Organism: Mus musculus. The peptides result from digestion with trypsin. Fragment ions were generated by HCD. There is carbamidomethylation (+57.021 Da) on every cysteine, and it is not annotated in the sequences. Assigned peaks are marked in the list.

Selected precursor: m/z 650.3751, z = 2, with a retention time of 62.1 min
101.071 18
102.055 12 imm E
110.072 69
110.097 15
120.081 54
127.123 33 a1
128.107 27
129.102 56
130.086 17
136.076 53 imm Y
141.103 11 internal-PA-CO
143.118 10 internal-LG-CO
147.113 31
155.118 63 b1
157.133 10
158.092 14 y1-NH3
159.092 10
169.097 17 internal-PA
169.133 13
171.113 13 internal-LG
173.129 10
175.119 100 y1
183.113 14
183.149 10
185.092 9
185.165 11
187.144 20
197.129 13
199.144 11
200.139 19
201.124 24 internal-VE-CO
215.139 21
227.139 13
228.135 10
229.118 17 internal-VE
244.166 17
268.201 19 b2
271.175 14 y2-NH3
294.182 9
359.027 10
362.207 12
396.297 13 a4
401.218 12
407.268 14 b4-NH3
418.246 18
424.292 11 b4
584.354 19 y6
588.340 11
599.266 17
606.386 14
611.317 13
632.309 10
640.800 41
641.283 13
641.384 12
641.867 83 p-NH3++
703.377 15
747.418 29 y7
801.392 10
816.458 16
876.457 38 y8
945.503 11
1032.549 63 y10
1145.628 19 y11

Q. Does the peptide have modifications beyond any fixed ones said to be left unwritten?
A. Yes. What should be reported: an acetaldehyde adduct on the N-terminus.

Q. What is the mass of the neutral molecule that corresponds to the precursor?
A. Multiplying (m/z − 1.00728) by 2 gives a neutral mass of 1298.736 Da.

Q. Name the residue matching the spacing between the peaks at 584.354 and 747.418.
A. The spacing of 163.064 matches tyrosine (Y), whose residue mass is 163.063.

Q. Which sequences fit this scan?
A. [Delta:H(2)C(2)]-KLGVEYGPAAIR (85%)

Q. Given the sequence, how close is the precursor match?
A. The deviation from the calculated m/z of 650.3746 is +0.8 ppm.

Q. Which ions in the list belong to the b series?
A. b1, b2 and b4.

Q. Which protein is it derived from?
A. Arginase-2, mitochondrial (Arg2, O08691), residues 39 to 50.

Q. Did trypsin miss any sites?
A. 1 altogether: after K1.